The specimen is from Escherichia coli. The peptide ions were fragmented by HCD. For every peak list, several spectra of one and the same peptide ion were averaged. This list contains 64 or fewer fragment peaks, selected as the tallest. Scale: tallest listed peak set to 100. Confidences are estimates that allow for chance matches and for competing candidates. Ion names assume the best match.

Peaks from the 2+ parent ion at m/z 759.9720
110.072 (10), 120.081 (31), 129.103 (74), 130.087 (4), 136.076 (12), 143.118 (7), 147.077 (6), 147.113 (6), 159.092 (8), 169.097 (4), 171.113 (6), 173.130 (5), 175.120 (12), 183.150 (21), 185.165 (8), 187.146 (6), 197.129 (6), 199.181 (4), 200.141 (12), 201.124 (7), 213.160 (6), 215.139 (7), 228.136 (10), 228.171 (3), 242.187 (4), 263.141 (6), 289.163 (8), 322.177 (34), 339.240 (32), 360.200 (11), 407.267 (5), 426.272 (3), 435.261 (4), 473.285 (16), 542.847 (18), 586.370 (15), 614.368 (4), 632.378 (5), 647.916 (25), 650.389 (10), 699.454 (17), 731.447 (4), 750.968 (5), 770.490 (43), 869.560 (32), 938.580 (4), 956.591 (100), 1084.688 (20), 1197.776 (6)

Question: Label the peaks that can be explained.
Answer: 175.120 y1; 289.163 y3; 360.200 y4; 473.285 y5; 586.370 y6; 699.454 y7; 770.490 y8; 869.560 y9; 956.591 y10; 1084.688 y11; 542.847 y11++; 1197.776 y12; 647.916 y13++; 322.177 b3; 435.261 b4; 650.389 b6; 938.580 y10-H2O; 632.378 b6-H2O; 731.447 b7-H2O; 197.129 a2; 407.267 a4; 750.968 precursor-H2O++; 143.118 VA-CO internal; 171.113 VA internal; 242.187 LK internal; 339.240 PLK internal; 426.272 PLKS internal

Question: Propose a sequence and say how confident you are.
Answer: Q(-17.03)LPLKSVALILAGGR, secure

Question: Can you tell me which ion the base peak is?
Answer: The peak at m/z 956.591 is assigned to y10, which represents the last 10 residues (SVALILAGGR), charge 1+.